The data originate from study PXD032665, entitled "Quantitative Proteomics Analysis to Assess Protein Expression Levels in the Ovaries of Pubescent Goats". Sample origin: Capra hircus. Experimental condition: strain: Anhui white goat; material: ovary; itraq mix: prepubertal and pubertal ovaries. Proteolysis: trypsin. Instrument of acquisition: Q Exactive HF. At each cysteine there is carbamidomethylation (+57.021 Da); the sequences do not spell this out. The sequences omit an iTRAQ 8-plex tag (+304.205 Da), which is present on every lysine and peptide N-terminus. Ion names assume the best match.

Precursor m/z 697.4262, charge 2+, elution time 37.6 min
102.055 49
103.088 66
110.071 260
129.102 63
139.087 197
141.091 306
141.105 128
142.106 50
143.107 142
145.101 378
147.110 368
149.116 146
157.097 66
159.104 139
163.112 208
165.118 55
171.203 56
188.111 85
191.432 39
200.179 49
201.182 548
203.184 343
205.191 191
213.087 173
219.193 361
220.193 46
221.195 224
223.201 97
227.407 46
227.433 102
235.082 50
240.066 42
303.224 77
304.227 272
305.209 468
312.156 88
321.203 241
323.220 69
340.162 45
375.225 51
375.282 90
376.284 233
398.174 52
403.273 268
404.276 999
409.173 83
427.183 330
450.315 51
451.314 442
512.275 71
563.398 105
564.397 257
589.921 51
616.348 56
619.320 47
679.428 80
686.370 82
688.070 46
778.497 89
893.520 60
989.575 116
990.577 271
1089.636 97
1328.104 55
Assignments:
- 451.31: y1 +K
- 564.40: y2 +I
- 679.43: y3 +D
- 778.50: y4 +V
- 893.52: y5 +D
- 990.58: y6 +P
- 404.28: b1 +V
- 376.28: a1
- 312.16: internal PDV
- 427.18: internal PDVD
- 305.21: intact tag
Suggested sequence: VPDVDIK [confident]
Modifications: only the fixed ones; Calculated mass: 1392.8438 Da; Neutral mass: 1392.838 Da